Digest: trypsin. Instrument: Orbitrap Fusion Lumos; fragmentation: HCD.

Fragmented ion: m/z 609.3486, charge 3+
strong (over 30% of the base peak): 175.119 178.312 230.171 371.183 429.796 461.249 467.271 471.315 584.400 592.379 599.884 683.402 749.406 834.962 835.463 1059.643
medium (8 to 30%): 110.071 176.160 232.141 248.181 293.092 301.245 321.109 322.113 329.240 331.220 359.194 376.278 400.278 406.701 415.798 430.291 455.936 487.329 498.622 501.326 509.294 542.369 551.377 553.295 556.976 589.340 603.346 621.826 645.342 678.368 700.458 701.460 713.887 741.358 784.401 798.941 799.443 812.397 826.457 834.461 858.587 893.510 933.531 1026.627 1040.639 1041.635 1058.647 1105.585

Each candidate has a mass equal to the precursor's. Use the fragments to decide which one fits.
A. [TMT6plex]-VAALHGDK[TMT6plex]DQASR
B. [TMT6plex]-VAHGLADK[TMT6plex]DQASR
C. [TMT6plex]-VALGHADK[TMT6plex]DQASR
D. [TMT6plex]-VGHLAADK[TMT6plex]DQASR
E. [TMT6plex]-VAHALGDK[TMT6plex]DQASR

Candidate A.

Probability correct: 99%
Assigned peaks: imm(H) 110.071, y1+ 175.119, whole tag 230.171, a1+ 301.245, b1+ 329.240, b2+ 400.278, y4+ 461.249, y6++ 467.271, b3+ 471.315, y8++ 553.295, b4+ 584.400, p-H2O+++ 603.346, y9++ 621.826, internal GDK[TMT6plex]D 645.342, y10++ 678.368, b9++ 683.402, y11++ 713.887, y12++ 749.406, b7+ 893.510, y6+ 933.531, y8+ 1105.585